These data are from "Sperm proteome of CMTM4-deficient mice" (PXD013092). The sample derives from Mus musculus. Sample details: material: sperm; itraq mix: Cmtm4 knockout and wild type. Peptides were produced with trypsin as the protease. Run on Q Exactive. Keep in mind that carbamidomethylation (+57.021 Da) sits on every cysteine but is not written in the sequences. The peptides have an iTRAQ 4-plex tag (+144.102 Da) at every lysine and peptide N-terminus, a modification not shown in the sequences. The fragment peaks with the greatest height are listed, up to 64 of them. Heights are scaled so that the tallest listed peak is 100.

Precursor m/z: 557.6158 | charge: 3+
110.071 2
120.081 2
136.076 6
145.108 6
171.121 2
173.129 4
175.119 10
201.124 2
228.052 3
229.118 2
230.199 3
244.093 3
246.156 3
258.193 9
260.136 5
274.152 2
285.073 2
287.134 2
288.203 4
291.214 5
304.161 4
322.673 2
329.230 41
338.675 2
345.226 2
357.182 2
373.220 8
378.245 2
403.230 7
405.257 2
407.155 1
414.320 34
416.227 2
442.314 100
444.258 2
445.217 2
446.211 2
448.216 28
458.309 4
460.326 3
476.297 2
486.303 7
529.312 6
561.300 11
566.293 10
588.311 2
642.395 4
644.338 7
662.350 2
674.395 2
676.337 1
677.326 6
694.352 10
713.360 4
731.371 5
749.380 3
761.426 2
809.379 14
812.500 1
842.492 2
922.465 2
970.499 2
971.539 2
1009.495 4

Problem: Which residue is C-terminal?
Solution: R, arginine.

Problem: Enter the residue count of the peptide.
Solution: Residue count: 13.

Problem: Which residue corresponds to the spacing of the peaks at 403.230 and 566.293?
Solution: For a gap of 163.063, the match is tyrosine (Y), with residue mass 163.063.

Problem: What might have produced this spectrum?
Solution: STDITSLDQYVER [secure]

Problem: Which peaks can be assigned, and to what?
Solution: 448.216: b3 | 809.379: y6 | 561.300: b4 | 566.293: y4 | 175.119: y1 | 694.352: y5 | 644.338: b5-H2O | 403.230: y3 | 145.108: cleaved tag | 677.326: y5-NH3 | 136.076: Y immonium | 731.371: b6-H2O | 304.161: y2 | 1009.495: y8 | 749.380: b6 | 922.465: y7 | 662.350: b5 | 287.134: y2-NH3 | 338.675: y5-H2O++ | 407.155: internal DQY | 676.337: y5-H2O